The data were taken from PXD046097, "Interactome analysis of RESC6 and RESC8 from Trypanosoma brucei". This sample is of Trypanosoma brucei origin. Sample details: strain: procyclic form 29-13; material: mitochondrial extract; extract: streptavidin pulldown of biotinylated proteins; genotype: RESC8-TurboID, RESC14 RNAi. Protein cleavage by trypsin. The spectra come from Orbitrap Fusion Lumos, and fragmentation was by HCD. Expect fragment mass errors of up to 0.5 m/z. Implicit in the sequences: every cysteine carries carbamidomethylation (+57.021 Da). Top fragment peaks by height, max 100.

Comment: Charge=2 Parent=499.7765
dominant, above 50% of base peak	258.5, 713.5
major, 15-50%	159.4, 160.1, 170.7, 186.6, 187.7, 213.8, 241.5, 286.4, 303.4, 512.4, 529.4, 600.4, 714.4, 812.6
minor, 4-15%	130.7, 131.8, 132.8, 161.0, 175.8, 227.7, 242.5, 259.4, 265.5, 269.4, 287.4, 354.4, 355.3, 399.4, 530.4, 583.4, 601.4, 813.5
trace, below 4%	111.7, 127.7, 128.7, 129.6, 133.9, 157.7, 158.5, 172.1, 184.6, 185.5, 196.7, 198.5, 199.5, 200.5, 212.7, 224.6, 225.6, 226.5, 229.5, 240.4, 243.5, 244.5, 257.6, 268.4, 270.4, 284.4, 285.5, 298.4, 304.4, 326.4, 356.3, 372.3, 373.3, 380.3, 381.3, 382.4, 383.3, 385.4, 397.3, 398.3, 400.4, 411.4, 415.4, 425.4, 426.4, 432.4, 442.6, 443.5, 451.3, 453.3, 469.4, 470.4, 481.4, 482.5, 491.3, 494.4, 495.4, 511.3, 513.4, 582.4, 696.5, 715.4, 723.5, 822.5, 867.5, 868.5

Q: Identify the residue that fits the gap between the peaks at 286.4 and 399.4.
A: The gap is 113.0, which matches leucine or isoleucine (L/I), residue mass 113.1.

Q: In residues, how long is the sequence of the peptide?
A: 8 residues long.

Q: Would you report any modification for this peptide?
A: No, there is none to report.

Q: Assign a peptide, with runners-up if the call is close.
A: WVLAPEQR, probability 99%

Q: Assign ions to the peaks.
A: a2 (258.5), y4²⁺ (265.5), b2-H2O (268.4), b2 (286.4), y2 (303.4), b3 (399.4), b3 M+1 (400.4), y3 (432.4), y4-NH3 (512.4), y4-NH3 M+1 (513.4), y4 (529.4), y4 M+1 (530.4), y5-NH3 (583.4), y5 (600.4), y5 M+1 (601.4), y6 (713.5), y6 M+1 (714.4), y7 (812.6), y7 M+1 (813.5)

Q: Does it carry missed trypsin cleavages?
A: No site was missed.

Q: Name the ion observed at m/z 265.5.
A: m/z 265.5, ion y4²⁺, the last 4 residues (PEQR), charge 2+.

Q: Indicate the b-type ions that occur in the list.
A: b2 and b3.